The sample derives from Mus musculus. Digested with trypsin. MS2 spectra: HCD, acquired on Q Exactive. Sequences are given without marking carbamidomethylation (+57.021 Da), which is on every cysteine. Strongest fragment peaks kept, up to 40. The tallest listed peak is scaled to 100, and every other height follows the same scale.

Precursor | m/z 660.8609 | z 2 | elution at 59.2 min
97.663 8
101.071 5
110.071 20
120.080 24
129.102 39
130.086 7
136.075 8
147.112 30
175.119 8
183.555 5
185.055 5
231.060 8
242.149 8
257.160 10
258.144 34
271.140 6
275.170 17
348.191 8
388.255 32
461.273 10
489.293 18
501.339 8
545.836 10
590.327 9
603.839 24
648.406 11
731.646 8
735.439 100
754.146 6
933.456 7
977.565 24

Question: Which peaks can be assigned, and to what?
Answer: y1 (147.112); y2 (275.170); y3 (388.255); y4 (501.339); y5 (648.406); y6 (735.439); y7^2+ (489.293); y8^2+ (545.836); b2 (231.060); b7 (933.456); y1-H2O (129.102); y1-NH3 (130.086); y2-H2O (257.160); y2-NH3 (258.144); int. LQ (242.149); int. SFI (348.191); int. SFIL (461.273); int. LK[GG]SF (590.327); imm(Q) (101.071); imm(F) (120.080)

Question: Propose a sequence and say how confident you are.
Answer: DDLK[GG]SFILQK [confident]

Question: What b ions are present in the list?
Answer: b2 and b7.

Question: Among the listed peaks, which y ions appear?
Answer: y1, y2, y3, y4, y5, y6, y7 and y8.

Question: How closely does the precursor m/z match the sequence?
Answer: Calculated m/z: 660.8615; error: -1.0 ppm.